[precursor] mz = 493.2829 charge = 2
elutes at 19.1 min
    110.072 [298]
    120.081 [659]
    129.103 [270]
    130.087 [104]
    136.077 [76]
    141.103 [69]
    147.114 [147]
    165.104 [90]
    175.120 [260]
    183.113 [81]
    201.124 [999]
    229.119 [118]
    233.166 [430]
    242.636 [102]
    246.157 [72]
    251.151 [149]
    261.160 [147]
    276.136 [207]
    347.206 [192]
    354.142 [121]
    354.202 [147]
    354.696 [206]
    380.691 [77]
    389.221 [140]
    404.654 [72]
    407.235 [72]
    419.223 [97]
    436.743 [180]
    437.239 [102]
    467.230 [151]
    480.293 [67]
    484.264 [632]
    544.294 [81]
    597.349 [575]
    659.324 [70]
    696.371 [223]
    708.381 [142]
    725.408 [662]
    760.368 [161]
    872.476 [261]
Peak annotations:
175.120,y1+ +R
246.157,y2+ +A
347.206,y3+ +T
484.264,y4+ +H
242.636,y4++
597.349,y5+ +I
725.408,y6+ +Q
872.476,y7+ +F
436.743,y7++
261.160,b2+ +IF
389.221,b3+ +Q
708.381,y6-NH3+
354.202,y6-H2O++
354.696,y6-NH3++
233.166,a2+
251.151,internal IH
276.136,internal FQ
110.072,immonium H
120.081,immonium F
Leading candidate: IFQIHTAR
Match confidence: 99%
Competing matches: none close
Formula: C45H72N14O11; Precursor mass error: +0.8 ppm; Explained intensity: 63%; Cleavages seen: 7 of 7; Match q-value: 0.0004; Observed mass: 984.551 Da; Order taken from the database: none

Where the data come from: Digested with trypsin. Fragmentation: HCD.